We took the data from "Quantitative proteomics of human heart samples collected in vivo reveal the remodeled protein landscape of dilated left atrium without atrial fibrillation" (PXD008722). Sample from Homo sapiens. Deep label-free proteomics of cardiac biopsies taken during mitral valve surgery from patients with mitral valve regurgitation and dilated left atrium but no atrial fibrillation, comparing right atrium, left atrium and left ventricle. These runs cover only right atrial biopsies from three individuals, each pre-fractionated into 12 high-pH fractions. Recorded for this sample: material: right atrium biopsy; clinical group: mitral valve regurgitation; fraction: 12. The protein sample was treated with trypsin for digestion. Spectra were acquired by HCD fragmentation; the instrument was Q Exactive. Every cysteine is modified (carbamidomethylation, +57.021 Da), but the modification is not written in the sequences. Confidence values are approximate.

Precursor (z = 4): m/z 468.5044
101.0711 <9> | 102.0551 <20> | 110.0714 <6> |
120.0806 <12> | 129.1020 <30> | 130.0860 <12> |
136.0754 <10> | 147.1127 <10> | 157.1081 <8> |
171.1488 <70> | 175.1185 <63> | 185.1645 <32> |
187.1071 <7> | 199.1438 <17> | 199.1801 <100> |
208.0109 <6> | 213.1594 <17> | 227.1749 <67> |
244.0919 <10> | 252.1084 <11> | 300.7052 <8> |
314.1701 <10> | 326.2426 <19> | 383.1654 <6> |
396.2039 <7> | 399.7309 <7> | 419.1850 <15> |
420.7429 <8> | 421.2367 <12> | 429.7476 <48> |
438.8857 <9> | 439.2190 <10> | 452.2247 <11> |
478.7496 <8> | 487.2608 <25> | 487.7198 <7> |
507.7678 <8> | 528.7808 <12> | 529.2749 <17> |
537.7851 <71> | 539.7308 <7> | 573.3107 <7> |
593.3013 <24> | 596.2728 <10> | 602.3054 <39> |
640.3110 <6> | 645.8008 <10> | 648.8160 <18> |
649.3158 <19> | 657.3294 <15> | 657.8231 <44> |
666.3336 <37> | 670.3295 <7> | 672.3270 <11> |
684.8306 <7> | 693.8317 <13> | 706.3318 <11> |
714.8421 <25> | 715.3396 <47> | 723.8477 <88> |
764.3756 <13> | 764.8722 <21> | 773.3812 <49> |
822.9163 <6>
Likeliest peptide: LLVVDQETDEELRRR [firm, 99%]
Elemental formula: C78H135N25O28; Theoretical neutral mass: 1869.9908 Da; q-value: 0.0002; From protein: Na(+)/H(+) exchange regulatory cofactor NHE-RF2 (NHERF2, Q15599); Species: Homo sapiens; Order taken from the database: L12-R14
Labelled peaks:
- Q immonium, 101.0711
- E immonium, 102.0551
- y1-H2O, 157.1081
- int. VV-CO, 171.1488
- y1, 175.1185
- int. LV-CO, 185.1645
- int. VV, 199.1438
- a2, 199.1801
- int. LV, 213.1594
- b2, 227.1749
- int. DQ, 244.0919
- y4^2, 300.7052
- int. VVD, 314.1701
- b3, 326.2426
- y6-H2O^2, 420.7429
- y6-NH3^2, 421.2367
- y6^2, 429.7476
- y7-NH3^2, 478.7496
- y7^2, 487.2608
- y8-H2O^2, 528.7808
- y8-NH3^2, 529.2749
- y8^2, 537.7851
- y9-H2O^2, 593.3013
- y9^2, 602.3054
- y10-H2O^2, 657.3294
- y10-NH3^2, 657.8231
- y10^2, 666.3336
- y11-H2O^2, 714.8421
- y11-NH3^2, 715.3396
- y11^2, 723.8477
- y12-H2O^2, 764.3756
- y12-NH3^2, 764.8722
- y12^2, 773.3812
- y13^2, 822.9163